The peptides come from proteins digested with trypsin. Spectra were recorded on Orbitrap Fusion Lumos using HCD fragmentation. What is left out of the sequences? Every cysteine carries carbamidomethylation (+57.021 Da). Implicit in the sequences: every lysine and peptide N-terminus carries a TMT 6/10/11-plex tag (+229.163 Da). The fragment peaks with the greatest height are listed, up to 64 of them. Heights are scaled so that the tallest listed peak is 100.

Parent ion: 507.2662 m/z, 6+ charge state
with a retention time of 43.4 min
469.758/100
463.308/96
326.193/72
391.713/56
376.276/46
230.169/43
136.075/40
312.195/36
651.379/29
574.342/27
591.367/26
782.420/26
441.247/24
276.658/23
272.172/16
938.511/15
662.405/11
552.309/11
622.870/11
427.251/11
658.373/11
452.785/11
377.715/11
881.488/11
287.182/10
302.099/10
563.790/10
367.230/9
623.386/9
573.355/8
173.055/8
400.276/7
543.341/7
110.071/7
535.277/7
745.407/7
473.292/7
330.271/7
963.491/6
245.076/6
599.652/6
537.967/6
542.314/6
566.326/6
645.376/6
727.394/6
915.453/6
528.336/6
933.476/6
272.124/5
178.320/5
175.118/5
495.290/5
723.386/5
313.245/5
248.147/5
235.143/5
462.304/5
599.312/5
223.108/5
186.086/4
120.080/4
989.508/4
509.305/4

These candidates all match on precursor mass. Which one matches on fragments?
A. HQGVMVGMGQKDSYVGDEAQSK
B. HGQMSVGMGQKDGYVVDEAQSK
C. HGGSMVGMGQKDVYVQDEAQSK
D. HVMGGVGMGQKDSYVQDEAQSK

Answer: A

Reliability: 0.99
Peak assignments: b7^2+ (469.76) | y2 (463.31) | b4^2+ (326.19) | b5^2+ (391.71) | y1 (376.28) | cleaved tag (230.17) | imm Y (136.08) | b4 (651.38) | y3-NH3 (574.34) | y3 (591.37) | b5 (782.42) | b6^2+ (441.25) | b3^2+ (276.66) | b7 (938.51) | y4 (662.41) | b3 (552.31) | int GQKD (658.37) | b6 (881.49) | y3-H2O^2+ (287.18) | int GDE (302.10) | b9^2+ (563.79) | b1 (367.23) | a4 (623.39) | y3-H2O (573.36) | int GD (173.06) | imm H (110.07) | b8^2+ (535.28) | int KD (473.29) | y7 (963.49) | int DE (245.08) | b11^3+ (537.97) | y4-NH3 (645.38) | int VGD (272.12) | b2 (495.29) | int KDSY (723.39) | b2^2+ (248.15) | int QG (186.09)